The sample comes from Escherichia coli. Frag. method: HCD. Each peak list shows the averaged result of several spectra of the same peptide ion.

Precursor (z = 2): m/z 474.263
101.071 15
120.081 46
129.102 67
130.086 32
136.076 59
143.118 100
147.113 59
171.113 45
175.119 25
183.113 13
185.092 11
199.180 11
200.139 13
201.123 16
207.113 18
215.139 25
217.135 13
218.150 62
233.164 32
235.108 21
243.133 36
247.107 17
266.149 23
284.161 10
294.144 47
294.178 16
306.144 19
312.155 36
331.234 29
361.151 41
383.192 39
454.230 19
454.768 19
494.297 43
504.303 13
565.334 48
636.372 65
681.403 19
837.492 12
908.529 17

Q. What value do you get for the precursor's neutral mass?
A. 946.511 Da. Working: subtract the proton mass 1.00728 from the m/z, then multiply by 2.

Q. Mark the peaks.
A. {"147.113": "y1+", "218.150": "y2+", "331.234": "y3+", "494.297": "y4+", "565.334": "y5+", "636.372": "y6+", "312.155": "b3+", "383.192": "b4+", "454.230": "b5+", "129.102": "y1-H2O+", "130.086": "y1-NH3+", "200.139": "y2-H2O+", "201.123": "y2-NH3+", "294.144": "b3-H2O+", "185.092": "a2+", "284.161": "a3+", "143.118": "internal VA-CO", "171.113": "internal VA", "207.113": "internal AY-CO", "235.108": "internal AY", "306.144": "internal AAY", "136.076": "imm(Y)"}

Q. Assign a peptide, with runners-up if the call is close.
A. Q(pyro)TVAAYIAK
How sure: 99%

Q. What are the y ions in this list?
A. y1, y2, y3, y4, y5 and y6.

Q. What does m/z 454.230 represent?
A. m/z 454.230 is b5+: the first 5 residues (QTVAA), charge 1+.